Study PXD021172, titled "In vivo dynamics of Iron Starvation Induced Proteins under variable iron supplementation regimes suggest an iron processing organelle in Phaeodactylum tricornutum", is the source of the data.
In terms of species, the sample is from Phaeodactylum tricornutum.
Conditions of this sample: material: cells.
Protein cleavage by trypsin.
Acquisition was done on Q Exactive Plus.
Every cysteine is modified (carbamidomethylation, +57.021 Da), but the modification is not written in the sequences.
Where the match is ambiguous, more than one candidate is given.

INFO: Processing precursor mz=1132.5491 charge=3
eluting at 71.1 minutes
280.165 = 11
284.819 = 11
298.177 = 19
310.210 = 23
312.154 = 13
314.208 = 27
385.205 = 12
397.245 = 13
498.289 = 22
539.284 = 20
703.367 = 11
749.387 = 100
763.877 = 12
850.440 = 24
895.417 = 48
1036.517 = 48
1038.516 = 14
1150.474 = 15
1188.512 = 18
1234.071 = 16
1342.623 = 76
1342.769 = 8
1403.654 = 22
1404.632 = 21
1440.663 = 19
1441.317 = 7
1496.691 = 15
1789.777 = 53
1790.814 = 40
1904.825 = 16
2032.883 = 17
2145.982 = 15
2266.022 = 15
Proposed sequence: TVLTTPVPLVNDLENPDSSHDDWTPYVNTR (90%)
Precursor mass error: -1.8 ppm
Explained intensity: 63%
Bonds covered: 10 of 29
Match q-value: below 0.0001
Protein match: SUF system FeS cluster assembly SufBD core domain-containing protein (PTTT1_LOCUS32182, A0A8J9X561)
Location: 121-150
Organism: Phaeodactylum tricornutum
Residues whose order the peaks leave open: T1-L3, P6-V7, P8-D12, E14-N15, P16-S19, H20-D22, P25-R30
Fragment ions:
280.17  internal-TPV-H2O
298.18  internal-TPV
310.21  internal-VPL
314.21  b3
397.25  b4-H2O
498.29  b5-H2O
539.28  internal-PLVND
749.39  y6
850.44  y7
1036.52  y8
1342.62  y23++
1403.65  y11
1440.66  y25++
1789.78  y15
2032.88  y17
2145.98  y18